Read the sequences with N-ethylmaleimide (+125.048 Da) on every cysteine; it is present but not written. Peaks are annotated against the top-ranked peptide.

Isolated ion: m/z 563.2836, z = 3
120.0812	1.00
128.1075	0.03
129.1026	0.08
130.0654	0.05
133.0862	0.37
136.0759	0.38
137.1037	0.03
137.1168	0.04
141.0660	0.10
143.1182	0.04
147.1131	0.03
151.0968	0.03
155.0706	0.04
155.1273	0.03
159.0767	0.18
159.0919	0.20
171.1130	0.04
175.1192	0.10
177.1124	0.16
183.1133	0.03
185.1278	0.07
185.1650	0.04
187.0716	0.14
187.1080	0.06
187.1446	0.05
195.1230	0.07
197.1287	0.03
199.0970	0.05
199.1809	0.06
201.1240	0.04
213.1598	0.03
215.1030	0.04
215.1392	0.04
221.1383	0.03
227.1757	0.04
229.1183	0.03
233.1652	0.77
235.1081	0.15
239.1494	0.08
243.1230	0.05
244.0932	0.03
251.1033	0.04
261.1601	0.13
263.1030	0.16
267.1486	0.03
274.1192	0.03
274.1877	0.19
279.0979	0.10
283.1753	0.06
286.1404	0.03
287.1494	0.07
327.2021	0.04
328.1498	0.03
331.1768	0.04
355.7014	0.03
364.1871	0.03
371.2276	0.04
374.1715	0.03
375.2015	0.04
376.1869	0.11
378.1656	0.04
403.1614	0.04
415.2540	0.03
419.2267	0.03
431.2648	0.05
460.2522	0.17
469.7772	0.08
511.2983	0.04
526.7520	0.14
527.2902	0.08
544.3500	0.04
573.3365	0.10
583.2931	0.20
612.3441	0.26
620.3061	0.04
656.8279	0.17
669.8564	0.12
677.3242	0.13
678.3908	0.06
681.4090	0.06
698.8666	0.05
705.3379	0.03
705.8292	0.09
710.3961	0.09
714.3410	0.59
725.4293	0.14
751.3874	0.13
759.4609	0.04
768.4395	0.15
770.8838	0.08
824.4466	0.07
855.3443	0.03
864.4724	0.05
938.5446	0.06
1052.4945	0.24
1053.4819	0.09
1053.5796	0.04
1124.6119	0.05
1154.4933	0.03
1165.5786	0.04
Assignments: 175.1192 -> y1 +R, 274.1877 -> y2 +V, 460.2522 -> y4 +GE, 573.3365 -> y5 +L, 710.3961 -> y6 +H, 355.7014 -> y6^2+, 1052.4945 -> y8 +CN, 526.7520 -> y8^2+, 1165.5786 -> y9 +I, 583.2931 -> y9^2+, 656.8279 -> y10^2+ +F, 714.3410 -> y11^2+ +D, 770.8838 -> y12^2+ +I, 261.1601 -> b2 +FI, 376.1869 -> b3 +D, 705.3379 -> y11-H2O^2+, 705.8292 -> y11-NH3^2+, 233.1652 -> a2, 143.1182 -> LG-CO internal, 159.0767 -> GE-CO internal, 171.1130 -> LG internal, 187.0716 -> GE internal, 201.1240 -> ID-CO internal, 229.1183 -> ID internal, 235.1081 -> DF-CO internal, 263.1030 -> DF internal, 286.1404 -> GEV internal, 120.0812 -> Imm-F
Call: FIDFICNHLGEVR
Est. probability: 99%
Runners-up: none in contention
Mods: only the fixed ones | Chemical formula: C77H114N20O21S | Monoisotopic mass: 1686.8188 Da | Matched intensity: 51% | Observed mass: 1686.829 Da | Residues whose order the peaks leave open: C6-N7, G10-E11

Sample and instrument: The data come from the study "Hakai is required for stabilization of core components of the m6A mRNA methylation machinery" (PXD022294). The sample analysed here came from Drosophila melanogaster. Sample details: strain: S2R+; material: cells; silac mix: Hakai knockdown (heavy) vs lacZ control knockdown (light), forward. Enzymatic digestion was performed using trypsin. Fragment spectra were generated by HCD and measured on Q Exactive Plus.